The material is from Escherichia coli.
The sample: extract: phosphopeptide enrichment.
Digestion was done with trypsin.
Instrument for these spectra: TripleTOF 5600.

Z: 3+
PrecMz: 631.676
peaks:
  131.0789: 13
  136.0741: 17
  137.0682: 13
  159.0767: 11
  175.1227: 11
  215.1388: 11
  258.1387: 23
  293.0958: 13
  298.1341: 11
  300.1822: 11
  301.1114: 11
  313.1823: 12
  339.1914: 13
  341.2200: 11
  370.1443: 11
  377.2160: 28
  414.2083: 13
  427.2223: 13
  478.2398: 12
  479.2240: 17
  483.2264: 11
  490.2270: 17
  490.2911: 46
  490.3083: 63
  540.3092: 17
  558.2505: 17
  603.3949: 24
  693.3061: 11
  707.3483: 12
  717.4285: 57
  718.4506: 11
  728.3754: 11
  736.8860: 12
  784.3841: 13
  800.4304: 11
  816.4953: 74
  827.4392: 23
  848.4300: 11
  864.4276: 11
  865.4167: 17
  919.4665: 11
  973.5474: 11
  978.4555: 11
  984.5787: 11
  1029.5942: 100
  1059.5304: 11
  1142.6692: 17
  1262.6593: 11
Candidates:
  SAVYGSDAIGGVVNIITTR | good, 90%
Theoretical neutral mass: 1892.0003 Da | Explained intensity: 42% | Bond coverage: 7 of 18 | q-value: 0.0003 | Neutral mass: 1892.006 Da
Ions assigned:
* 131.0789 = a2+
* 136.0741 = imm. Y
* 159.0767 = b2+
* 215.1388 = int(IT)
* 341.2200 = int(NII)
* 377.2160 = y3+
* 490.2911 = y4+
* 717.4285 = y6+
* 816.4953 = y7+
* 978.4555 = b11+
* 1029.5942 = y10+
* 1059.5304 = b12-H2O+